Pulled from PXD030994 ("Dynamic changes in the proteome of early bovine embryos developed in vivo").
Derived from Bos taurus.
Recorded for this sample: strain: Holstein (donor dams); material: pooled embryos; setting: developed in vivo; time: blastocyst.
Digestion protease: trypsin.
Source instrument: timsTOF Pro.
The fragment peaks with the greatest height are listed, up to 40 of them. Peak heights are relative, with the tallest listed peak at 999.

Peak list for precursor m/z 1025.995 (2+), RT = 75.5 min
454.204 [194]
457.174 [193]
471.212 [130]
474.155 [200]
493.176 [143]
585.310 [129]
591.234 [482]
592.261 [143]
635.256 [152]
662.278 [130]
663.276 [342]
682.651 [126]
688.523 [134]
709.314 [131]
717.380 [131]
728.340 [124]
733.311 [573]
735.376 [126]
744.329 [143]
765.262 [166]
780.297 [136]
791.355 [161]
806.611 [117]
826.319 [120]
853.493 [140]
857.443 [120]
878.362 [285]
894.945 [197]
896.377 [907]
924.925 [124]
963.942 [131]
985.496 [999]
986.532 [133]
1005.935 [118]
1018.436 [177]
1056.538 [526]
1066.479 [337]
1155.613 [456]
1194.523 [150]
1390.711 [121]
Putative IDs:
  DFGGDVAAYVAPTNDLNGVR, probable, 90%
PTMs: none | Matched intensity: 56% | Backbone bonds with an ion: 7 of 19 | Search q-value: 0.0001 | Protein: Clustered mitochondria protein homolog (CLUH, A0A3Q1LJJ5) | Residues: 631-650 | Precursor neutral mass: 2049.975 Da
Peak annotations:
* 474.155 = b5-H2O
* 591.234 = b6
* 662.278 = b7
* 733.311 = b8
* 857.443 = y17-H2O²⁺
* 878.362 = b9-H2O
* 894.945 = y18²⁺
* 896.377 = b9
* 985.496 = y9
* 1056.538 = y10
* 1066.479 = b11
* 1155.613 = y11